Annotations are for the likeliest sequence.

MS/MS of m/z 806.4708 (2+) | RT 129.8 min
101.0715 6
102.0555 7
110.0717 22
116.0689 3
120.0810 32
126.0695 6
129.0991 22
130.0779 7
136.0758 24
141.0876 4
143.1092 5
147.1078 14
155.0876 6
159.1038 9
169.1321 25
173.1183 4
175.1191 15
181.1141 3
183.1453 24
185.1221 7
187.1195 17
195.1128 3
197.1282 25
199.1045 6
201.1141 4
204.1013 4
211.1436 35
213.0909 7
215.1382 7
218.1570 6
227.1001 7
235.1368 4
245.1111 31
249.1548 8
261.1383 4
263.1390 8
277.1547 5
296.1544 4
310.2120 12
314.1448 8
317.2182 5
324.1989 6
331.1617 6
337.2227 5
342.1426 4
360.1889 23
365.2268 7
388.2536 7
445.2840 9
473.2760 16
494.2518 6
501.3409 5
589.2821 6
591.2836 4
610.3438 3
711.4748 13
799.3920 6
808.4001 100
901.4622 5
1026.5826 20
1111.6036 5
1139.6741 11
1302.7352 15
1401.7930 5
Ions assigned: y3 +VAK = 317.2182, y4 +A = 388.2536, y5 +L = 501.3409, y7 +PL = 711.4748, y10 +ADE = 1026.5826, y11 +I = 1139.6741, y12 +Y = 1302.7352, y13 +V = 1401.7930, b2 +LP = 211.1436, b3 +V = 310.2120, b4 +Y = 473.2760, b8 = 901.4622, b10 +PL = 1111.6036, a4 = 445.2840, internal PVY = 360.1889, imm(E) = 102.0555, imm(Y) = 136.0758
Proposed peptides:
#1 LPVYIADEPLLAVAK, probability 0.99
Modifications: none; Formula: C77H126N16O21; Theoretical neutral mass: 1610.9283 Da; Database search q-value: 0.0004; Observed mass: 1610.927 Da

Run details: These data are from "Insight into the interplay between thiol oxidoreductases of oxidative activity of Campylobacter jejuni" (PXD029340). Taxon: Campylobacter jejuni subsp. jejuni 81116. The study characterises the oxidative Dsb disulfide-bond system of Campylobacter jejuni, combining structural and biochemical work on two monomeric DsbA proteins. Comparative proteomics of periplasmic extracts compared wild-type cells with a double mutant lacking DsbA1 and C8J_1298, with three biological replicates each, to identify Dsb substrates. Sample details: strain: 81116; genome: CP000814; material: cells; extract: periplasmic proteins (osmotic shock, TCA precipitation); medium: BHI with 5% fetal bovine serum; time: 16-18 h; setting: microaerobic, 37 °C. Proteins were cut into peptides with trypsin. Measurements were performed with Q Exactive as the instrument.